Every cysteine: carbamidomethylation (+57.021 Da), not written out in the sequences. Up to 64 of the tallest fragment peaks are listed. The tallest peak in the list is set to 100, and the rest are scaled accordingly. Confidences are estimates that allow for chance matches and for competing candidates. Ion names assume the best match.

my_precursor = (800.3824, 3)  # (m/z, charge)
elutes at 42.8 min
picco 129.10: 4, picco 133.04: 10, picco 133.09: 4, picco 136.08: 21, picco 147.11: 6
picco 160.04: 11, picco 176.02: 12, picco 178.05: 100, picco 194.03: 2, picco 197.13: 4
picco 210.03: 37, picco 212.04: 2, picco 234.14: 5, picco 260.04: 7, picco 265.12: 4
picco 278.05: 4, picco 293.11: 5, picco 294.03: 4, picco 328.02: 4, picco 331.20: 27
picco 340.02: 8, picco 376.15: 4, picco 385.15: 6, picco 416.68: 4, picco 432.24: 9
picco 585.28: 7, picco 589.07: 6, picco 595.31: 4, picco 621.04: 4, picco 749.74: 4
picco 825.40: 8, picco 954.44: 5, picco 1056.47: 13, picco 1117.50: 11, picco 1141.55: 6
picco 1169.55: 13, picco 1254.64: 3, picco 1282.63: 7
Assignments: 147.11: y1+ +K, 234.14: y2+ +S, 331.20: y3+ +P, 432.24: y4+ +T, 595.31: y5+ +Y, 825.40: y7+ +TE, 954.44: y8+ +E, 1117.50: y9+ +Y, 385.15: b3+ +[Gln->pyro-Glu]-QIC, 1056.47: b9+, 1169.55: b10+ +L, 585.28: b10++, 1282.63: b11+ +I, 129.10: y1-H2O+, 197.13: a2+, 1141.55: a10+, 1254.64: a11+, 133.04: immonium C(cam), 136.08: immonium Y
Possible identities:
1. [Gln->pyro-Glu]-QICGGTWRNLIYETEYTPSK, probability 99%
Elemental formula: C107H159N27O34S
Calculated monoisotopic mass: 2398.1263 Da
Explained intensity: 43%
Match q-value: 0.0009

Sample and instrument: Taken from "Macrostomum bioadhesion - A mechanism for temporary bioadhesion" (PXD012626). Sample organism: Macrostomum lignano. Proteins were proteolysed with trypsin. Fragmentation by HCD; spectra measured on Q Exactive.